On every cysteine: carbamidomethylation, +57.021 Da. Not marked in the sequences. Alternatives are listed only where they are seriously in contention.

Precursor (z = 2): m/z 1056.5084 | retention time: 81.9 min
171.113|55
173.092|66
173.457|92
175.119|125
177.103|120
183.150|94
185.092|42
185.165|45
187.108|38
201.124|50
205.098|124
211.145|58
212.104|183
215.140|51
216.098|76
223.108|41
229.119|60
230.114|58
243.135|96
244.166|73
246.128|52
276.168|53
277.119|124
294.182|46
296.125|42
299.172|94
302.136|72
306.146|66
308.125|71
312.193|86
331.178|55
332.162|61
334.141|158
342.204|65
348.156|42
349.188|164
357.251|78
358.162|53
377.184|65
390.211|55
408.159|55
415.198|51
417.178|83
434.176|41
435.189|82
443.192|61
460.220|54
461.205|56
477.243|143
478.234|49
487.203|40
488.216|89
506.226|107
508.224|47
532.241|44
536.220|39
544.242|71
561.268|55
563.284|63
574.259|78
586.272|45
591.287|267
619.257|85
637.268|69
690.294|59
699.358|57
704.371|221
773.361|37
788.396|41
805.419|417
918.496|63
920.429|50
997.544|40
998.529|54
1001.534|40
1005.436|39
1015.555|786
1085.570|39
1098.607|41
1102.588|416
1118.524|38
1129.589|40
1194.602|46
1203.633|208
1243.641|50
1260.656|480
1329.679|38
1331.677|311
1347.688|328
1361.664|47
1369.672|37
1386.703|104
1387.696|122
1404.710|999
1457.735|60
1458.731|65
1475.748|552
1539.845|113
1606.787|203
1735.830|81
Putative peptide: ATGFEMAGSGTSPITLNSNTR - very high
Molecular formula: C87H142N26O33S
Monoisotopic mass: 2110.9953 Da
Error: +3.3 ppm
Intensity explained: 75%
Cleavages seen: 19 of 20
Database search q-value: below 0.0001
Source protein: Autotransporter beta-domain protein (HMPREF0397_0697, D5RBW2)
Taxon: Fusobacterium nucleatum
Residues whose order the peaks leave open: A1-T2
Annotated peaks: y1 = 175.119; y2 = 276.168; y3 = 390.211; y4 = 477.243; y5 = 591.287; y6 = 704.371; y7 = 805.419; y8 = 918.496; y9 = 1015.555; y10 = 1102.588; y11 = 1203.633; y12 = 1260.656; y13 = 1347.688; y14 = 1404.710; y15 = 1475.748; y16 = 1606.787; y17 = 1735.830; b2 = 173.092; b3 = 230.114; b4 = 377.184; b5 = 506.226; b6 = 637.268; y4-NH3 = 460.220; y5-NH3 = 574.259; y7-NH3 = 788.396; y9-H2O = 997.544; y9-NH3 = 998.529; y10-NH3 = 1085.570; y12-NH3 = 1243.641; y13-H2O = 1329.679; y14-H2O = 1386.703; y14-NH3 = 1387.696; y15-H2O = 1457.735; y15-NH3 = 1458.731; b3-H2O = 212.104; b5-H2O = 488.216; b6-H2O = 619.257; b7-H2O = 690.294; a4 = 349.188; a5 = 478.234; internal-GF-CO = 177.103; internal-PI-CO = 183.150; internal-SP = 185.092; internal-GF = 205.098; internal-PI = 211.145; internal-IT = 215.140; internal-NT = 216.098; internal-FE = 277.119; internal-PIT-H2O = 294.182; internal-TGF = 306.146; internal-PIT = 312.193; internal-GFE = 334.141; internal-FEM = 408.159; internal-TGFE = 435.189

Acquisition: Sample organism: Fusobacterium nucleatum subsp. nucleatum ATCC 23726. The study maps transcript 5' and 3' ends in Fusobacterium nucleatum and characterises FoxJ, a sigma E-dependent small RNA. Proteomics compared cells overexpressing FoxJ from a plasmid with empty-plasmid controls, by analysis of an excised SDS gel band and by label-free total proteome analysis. Experimental condition: strain: ATCC 23726; material: cells; genome: NZ_CP028109.1. Proteins were subjected to digestion with trypsin. The peptide ions were fragmented by HCD; the mass spectrometer was Orbitrap Fusion.